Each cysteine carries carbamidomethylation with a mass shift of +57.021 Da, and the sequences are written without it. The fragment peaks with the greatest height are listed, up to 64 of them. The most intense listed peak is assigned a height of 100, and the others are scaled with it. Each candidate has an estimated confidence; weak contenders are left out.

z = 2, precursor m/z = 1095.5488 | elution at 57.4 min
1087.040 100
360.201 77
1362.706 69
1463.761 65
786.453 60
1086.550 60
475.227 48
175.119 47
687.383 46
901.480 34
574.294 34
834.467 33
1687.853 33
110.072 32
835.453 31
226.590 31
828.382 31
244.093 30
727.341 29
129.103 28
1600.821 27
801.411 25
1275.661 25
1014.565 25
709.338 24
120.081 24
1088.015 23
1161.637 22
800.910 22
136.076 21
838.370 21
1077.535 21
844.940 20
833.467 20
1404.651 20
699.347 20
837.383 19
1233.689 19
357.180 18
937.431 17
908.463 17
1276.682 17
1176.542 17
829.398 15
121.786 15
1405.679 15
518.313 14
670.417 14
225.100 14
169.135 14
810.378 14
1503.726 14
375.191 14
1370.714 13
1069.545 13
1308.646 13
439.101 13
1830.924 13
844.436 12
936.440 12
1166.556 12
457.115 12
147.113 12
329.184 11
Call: SSSLQSHTSNFLN(deam)VLVDANR (confident)
Mods: deamidation on N13 | Elemental formula: C92H148N28O34 | Calculated monoisotopic mass: 2189.0713 Da | Precursor error: +5.4 ppm | Share of listed intensity explained: 71% | Precursor neutral mass: 2189.083 Da
Marked peaks: y1 +R = 175.119, y3 +AN = 360.201, y4 +D = 475.227, y5 +V = 574.294, y6 +L = 687.383, y7 +V = 786.453, y8 +N(deam) = 901.480, y9 +L = 1014.565, y10 +F = 1161.637, y11 +N = 1275.661, y12 +S = 1362.706, y13 +T = 1463.761, y14 +H = 1600.821, y14++ = 800.910, y15 +S = 1687.853, y15++ = 844.436, y16++ +Q = 908.463, b4 = 375.191, b7 +QSH = 727.341, b8 +T = 828.382, b11 +SNF = 1176.542, b13 +LN(deam) = 1404.651, b14 +V = 1503.726, b17 +LVD = 1830.924, b3-H2O = 244.093, b4-H2O = 357.180, b7-H2O = 709.338, b8-H2O = 810.378, a7 = 699.347, precursor-H2O++ = 1086.550, precursor-NH3++ = 1087.040, int SH = 225.100, int SLQ = 329.184, H immonium = 110.072, F immonium = 120.081, y14++ isotope = 801.411, y15++ isotope = 844.940

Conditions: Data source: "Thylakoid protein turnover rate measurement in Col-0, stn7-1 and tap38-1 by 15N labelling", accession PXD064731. The sample comes from Arabidopsis thaliana. The proteins underwent trypsin digestion. Fragmentation was carried out by HCD, with Orbitrap Exploris 240 as the instrument.